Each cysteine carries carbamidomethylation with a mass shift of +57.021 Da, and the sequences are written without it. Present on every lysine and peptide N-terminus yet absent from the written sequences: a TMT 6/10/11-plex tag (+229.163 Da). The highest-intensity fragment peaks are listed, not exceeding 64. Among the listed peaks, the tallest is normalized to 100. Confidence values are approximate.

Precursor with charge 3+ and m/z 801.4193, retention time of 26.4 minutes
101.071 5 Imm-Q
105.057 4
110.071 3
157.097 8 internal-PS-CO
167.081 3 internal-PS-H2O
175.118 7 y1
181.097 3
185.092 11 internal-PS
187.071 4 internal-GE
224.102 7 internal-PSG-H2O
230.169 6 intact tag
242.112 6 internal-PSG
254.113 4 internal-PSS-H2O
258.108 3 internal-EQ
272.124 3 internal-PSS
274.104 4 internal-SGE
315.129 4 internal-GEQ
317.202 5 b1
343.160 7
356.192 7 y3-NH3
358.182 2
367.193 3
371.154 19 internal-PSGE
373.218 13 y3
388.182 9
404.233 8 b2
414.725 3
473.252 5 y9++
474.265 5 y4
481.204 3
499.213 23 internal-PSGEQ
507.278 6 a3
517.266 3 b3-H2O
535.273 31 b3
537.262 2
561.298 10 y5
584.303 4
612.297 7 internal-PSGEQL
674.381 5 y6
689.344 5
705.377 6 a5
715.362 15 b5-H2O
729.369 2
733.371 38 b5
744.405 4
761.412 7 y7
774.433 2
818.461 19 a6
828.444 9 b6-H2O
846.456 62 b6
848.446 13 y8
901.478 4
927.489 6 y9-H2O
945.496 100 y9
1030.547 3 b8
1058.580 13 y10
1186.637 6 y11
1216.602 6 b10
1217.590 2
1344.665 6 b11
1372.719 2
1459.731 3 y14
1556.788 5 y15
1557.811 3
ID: SSMPTLPSGEQLPSSLSTPTR (0.99)
Chemical formula: C99[13C]4H173N26[15N]O36S
Measured neutral mass: 2401.236 Da

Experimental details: Source organism: Gallus gallus. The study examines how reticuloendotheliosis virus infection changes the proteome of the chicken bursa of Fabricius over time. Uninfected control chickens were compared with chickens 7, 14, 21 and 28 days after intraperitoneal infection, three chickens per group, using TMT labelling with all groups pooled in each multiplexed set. Protease for the digest: trypsin. For these measurements the instrument was Q Exactive Plus and fragmentation was done by HCD.